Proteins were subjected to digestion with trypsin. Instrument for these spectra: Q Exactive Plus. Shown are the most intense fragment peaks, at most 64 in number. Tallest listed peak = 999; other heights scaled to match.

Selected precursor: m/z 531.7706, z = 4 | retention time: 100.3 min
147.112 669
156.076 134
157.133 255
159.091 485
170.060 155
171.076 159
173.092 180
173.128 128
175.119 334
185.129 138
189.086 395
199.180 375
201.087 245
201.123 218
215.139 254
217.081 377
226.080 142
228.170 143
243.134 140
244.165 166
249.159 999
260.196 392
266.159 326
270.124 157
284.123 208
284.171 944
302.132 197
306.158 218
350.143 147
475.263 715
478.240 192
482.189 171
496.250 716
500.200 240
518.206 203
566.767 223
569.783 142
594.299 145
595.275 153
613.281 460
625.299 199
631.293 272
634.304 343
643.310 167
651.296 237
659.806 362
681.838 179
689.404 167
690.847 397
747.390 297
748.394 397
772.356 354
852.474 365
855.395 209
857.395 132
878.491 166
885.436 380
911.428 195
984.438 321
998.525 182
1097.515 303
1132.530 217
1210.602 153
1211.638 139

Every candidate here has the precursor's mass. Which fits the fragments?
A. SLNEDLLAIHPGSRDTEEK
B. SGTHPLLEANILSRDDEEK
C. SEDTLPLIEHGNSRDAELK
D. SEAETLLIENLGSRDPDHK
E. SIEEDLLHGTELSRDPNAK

Candidate D, SEAETLLIENLGSRDPDHK.

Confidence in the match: near certain
Annotation:
| m/z | ion |
|---|---|
| 284.171 | y2 |
| 496.250 | y4 |
| 147.112 | y1 |
| 613.281 | b6-18 |
| 690.847 | y12^2 |
| 748.394 | b14-18^2 |
| 189.086 | a2 |
| 217.081 | b2 |
| 634.304 | y11^2 |
| 266.159 | y2-18 |
| 747.390 | y13^2 |
| 631.293 | b6 |
| 500.200 | b5-18 |
| 284.123 | internal AET-18 |
| 518.206 | b5 |
| 625.299 | y11-18^2 |
| 302.132 | internal AET |
| 911.428 | y8 |
| 478.240 | y4-18 |
| 681.838 | y12-18^2 |
| 350.143 | internal PDH |
| 569.783 | y10^2 |